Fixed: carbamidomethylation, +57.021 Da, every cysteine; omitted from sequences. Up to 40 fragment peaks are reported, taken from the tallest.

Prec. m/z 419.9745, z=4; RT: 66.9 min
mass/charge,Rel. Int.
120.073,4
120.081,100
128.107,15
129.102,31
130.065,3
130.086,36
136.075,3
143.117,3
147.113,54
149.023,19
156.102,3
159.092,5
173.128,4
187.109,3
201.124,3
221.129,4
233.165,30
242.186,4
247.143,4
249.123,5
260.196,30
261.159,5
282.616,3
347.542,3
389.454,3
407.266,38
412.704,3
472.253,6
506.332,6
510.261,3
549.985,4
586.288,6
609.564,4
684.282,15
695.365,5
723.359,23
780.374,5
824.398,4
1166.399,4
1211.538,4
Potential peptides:
1. SLRDNHTFEAVFLK - 0.99
Formula: C76H117N21O22 | Monoisotopic mass: 1675.8682 Da | Intensity explained: 79% | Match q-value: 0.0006 | From protein: Probable dual-specificity RNA methyltransferase RlmN (rlmN, A0ABD6QW85) | Location: 81-94 | Taxon: Helicobacter pylori | Neutral mass: 1675.869 Da | Stretches of unproven order: S1-L2, R3-D4, F8-A10
Assigned peaks: 120.081 imm(F); 129.102 y1-H2O; 130.086 y1-NH3; 147.113 y1; 173.128 a2; 201.124 b2; 221.129 internal-TF-CO; 233.165 internal-FL-CO; 242.186 y2-H2O; 247.143 internal-VF; 249.123 internal-TF; 260.196 y2; 261.159 internal-FL; 407.266 y3; 412.704 b7^2; 472.253 b4; 506.332 y4; 586.288 b5; 695.365 a6; 723.359 b6; 824.398 b7

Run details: Sample conditions: organism: Helicobacter pylori. The proteins underwent trypsin digestion.